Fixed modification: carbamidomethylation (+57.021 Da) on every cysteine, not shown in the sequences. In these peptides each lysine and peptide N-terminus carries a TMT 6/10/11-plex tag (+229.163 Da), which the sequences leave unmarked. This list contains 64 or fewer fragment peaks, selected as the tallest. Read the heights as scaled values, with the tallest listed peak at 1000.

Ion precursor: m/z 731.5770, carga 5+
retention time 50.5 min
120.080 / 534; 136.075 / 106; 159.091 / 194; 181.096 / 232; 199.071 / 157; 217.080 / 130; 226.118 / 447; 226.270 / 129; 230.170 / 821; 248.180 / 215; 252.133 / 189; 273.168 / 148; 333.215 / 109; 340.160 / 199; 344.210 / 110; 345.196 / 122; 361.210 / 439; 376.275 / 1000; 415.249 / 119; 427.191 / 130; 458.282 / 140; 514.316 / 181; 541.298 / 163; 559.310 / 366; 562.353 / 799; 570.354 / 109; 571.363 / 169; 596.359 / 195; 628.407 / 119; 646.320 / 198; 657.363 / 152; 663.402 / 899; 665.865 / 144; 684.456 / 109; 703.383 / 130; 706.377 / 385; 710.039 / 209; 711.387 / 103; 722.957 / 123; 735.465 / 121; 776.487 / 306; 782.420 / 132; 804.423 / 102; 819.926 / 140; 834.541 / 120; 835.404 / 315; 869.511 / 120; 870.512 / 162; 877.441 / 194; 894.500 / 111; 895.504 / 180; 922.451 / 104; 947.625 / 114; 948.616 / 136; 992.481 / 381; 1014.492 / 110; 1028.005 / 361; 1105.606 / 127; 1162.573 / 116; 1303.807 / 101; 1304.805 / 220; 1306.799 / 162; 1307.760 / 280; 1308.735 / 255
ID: MPTFESEETKDTEAPTAPQNSQLTWK (99%)
Mods: only the fixed ones | Monoisotopic mass: 3652.8539 Da | Precursor mass error: -1.5 ppm | Share of listed intensity explained: 61% | Bond coverage: 14 of 25 | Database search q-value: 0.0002 | Protein: Striatin-3 (STRN3, Q13033) | Position in protein: 148-173 | Organism: Homo sapiens | Residues the ladder does not order: P2-T3, E5-S6, E7-K10, T12-E13, P15-A17, P18-Q19, N20-Q22
Matched peaks:
120.080 / 534 [imm F]; 136.075 / 106 [none]; 159.091 / 194 [imm W]; 181.096 / 232 [none]; 199.071 / 157 [int. ES-H2O]; 217.080 / 130 [int. ES]; 226.118 / 447 [int. PQ]; 226.270 / 129 [none]; 230.170 / 821 [whole tag]; 248.180 / 215 [none]; 252.133 / 189 [none]; 273.168 / 148 [y2-NH3^2]; 333.215 / 109 [a1]; 340.160 / 199 [int. PQN]; 344.210 / 110 [none]; 345.196 / 122 [none]; 361.210 / 439 [b1]; 376.275 / 1000 [y1]; 415.249 / 119 [none]; 427.191 / 130 [int. PQNS]; 458.282 / 140 [none]; 514.316 / 181 [none]; 541.298 / 163 [b3-H2O]; 559.310 / 366 [b3]; 562.353 / 799 [y2]; 570.354 / 109 [none]; 571.363 / 169 [none]; 596.359 / 195 [none]; 628.407 / 119 [none]; 646.320 / 198 [none]; 657.363 / 152 [none]; 663.402 / 899 [y3]; 665.865 / 144 [y9^2]; 684.456 / 109 [none]; 703.383 / 130 [int. ETKD]; 706.377 / 385 [b4]; 710.039 / 209 [none]; 711.387 / 103 [none]; 722.957 / 123 [none]; 735.465 / 121 [none]; 776.487 / 306 [y4]; 782.420 / 132 [none]; 804.423 / 102 [none]; 819.926 / 140 [b10^2]; 834.541 / 120 [none]; 835.404 / 315 [none]; 869.511 / 120 [none]; 870.512 / 162 [none]; 877.441 / 194 [b11^2]; 894.500 / 111 [none]; 895.504 / 180 [none]; 922.451 / 104 [b6]; 947.625 / 114 [none]; 948.616 / 136 [none]; 992.481 / 381 [b13^2]; 1014.492 / 110 [none]; 1028.005 / 361 [b14^2]; 1105.606 / 127 [y7]; 1162.573 / 116 [b17^2]; 1303.807 / 101 [none]; 1304.805 / 220 [none]; 1306.799 / 162 [none]; 1307.760 / 280 [none]; 1308.735 / 255 [none]

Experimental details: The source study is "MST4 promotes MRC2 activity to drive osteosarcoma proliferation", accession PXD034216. Organism of origin: Homo sapiens. Experimental condition: strain: SaOS-2; material: osteosarcoma cells; tmt mix: MST4 overexpression and empty vector control, three replicates each. Protein digestion was performed with trypsin. Instrument: Orbitrap Fusion; fragmentation: HCD.